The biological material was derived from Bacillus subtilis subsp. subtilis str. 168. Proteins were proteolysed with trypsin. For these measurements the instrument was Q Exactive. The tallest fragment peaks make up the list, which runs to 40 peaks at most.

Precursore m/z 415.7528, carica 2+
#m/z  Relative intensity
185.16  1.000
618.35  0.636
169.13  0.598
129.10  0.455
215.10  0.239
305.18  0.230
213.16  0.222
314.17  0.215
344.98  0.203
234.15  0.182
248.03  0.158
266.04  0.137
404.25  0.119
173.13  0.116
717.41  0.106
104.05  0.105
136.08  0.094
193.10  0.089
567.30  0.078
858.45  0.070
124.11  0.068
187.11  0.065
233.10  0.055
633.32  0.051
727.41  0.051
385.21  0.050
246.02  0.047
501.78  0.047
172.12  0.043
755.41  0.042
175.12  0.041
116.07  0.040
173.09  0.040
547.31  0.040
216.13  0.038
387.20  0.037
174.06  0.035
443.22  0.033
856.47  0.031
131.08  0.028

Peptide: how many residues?
Residue count: 8.

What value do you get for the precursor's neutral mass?
First m/z − 1.00728, then × 2: 829.491 Da.

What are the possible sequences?
LVAE(me)VASK
How sure: 90%

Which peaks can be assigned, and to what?
| m/z | ion |
|---|---|
| 185.16 | a2 |
| 618.35 | y6 |
| 129.10 | y1-H2O |
| 215.10 | internal AE(me) |
| 305.18 | y3 |
| 213.16 | b2 |
| 314.17 | internal VAE(me) |
| 234.15 | y2 |
| 404.25 | y4 |
| 717.41 | y7 |
| 187.11 | internal AE(me)-CO |
| 385.21 | internal AE(me)VA |
| 547.31 | y5 |
| 216.13 | y2-H2O |

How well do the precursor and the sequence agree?
Referenced to the computed m/z of 415.7527, the error is +0.2 ppm.

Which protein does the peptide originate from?
Chaperonin GroEL (groEL, P28598), residues 72 to 79.